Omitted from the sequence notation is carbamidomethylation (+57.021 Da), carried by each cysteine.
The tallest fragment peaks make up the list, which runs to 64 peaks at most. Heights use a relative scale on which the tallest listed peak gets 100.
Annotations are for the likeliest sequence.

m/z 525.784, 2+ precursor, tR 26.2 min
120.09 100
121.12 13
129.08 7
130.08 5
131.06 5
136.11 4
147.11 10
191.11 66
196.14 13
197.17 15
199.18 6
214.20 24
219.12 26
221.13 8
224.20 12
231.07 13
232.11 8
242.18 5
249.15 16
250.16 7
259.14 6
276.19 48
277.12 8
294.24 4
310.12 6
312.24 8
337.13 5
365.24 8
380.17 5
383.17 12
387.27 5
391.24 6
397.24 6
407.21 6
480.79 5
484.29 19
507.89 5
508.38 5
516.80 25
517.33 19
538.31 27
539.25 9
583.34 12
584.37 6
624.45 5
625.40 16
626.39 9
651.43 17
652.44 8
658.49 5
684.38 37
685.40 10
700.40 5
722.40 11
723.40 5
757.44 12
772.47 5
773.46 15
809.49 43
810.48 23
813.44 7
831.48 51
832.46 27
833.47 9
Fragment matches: [(276.19, "y2"), (391.24, "y3"), (538.31, "y4"), (651.43, "y5"), (722.40, "y6"), (809.49, "y7"), (242.18, "b2"), (259.14, "y2-NH3"), (224.20, "b2-H2O"), (312.24, "b3-NH3"), (383.17, "b4-NH3"), (757.44, "b7-H2O"), (214.20, "a2"), (516.80, "parent-H2O++"), (120.09, "F immonium"), (539.25, "y4 M+1"), (652.44, "y5 M+1"), (723.40, "y6 M+1"), (810.48, "y7 M+1")]
Putative peptide: QLSAIFDTR (very strong)
Chemical formula: C46H75N13O15
Monoisotopic mass: 1049.5506 Da
Share of listed intensity explained: 42%
Bond coverage: 6 of 8
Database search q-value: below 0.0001

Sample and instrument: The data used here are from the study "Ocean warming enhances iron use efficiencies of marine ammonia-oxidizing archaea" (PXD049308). The analysed material came from Nitrosopumilus maritimus SCM1. Digest: trypsin. MS instrument: Orbitrap Fusion. Fragment masses are of low resolution, good to about 0.5 m/z.